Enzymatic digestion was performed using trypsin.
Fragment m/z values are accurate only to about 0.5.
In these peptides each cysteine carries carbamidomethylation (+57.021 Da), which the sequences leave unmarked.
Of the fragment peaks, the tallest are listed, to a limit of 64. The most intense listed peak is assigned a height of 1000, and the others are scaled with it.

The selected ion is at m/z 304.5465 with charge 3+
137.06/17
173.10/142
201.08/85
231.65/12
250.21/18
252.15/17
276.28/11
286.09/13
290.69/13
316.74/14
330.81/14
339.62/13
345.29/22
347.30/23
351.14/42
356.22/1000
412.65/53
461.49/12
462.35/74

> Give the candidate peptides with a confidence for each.
SLLK[+8.0142]PLPK[+8.0142] (98%)

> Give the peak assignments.
y4 = 462.35; y6^2+ = 356.22; y7^2+ = 412.65; b2 = 201.08; a2 = 173.10

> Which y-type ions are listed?
y4, y6 and y7.